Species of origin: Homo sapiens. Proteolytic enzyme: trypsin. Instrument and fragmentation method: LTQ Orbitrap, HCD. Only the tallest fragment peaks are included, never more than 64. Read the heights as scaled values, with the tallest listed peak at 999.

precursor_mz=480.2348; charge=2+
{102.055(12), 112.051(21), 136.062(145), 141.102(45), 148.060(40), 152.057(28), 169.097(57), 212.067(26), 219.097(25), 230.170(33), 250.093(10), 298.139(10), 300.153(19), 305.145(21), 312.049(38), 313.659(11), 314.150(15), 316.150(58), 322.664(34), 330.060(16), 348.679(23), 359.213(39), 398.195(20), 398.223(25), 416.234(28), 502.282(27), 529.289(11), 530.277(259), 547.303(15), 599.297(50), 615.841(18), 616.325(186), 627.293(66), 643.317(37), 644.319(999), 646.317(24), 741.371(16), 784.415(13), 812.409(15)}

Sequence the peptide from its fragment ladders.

A precursor at m/z 480.2348 with charge 2+ means a neutral mass of 958.455 Da.

y fragments, read from the C-terminus, starting with one water and one proton (19.018):
y1 148.060: +129.042 = E
y2 219.097: +71.037 = A
y3 316.150: +97.053 = P
Gap between the last y ion and the whole peptide (MH+): 643.31 = a gap, left open

The b series is read from the N-terminus and starts from a proton (1.007):
b1 359.213: +358.206 = E with the terminal +229.16
b2 416.234: +57.021 = G
b3 530.277: +114.043 = N
b4 644.319: +114.042 = N
b5 741.371: +97.052 = P
b6 812.409: +71.038 = A
Taking water and the last b ion from MH+ leaves 129.04 = E

With a calculated mass of 958.456 Da, [TMT6plex]-EGNNPAE is the matched peptide.

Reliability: 99%
Peak identities: 148.060 y1 +E; 219.097 y2 +A; 316.150 y3 +P; 359.213 b1 +[TMT6plex]-E; 416.234 b2 +G; 530.277 b3 +N; 644.319 b4 +N; 741.371 b5 +P; 812.409 b6 +A; 298.139 y3-H2O; 398.223 b2-H2O; 627.293 b4-NH3; 502.282 a3; 616.325 a4; 784.415 a6; 141.102 int(PA-CO); 169.097 int(PA); 102.055 imm(E); 230.170 cleaved tag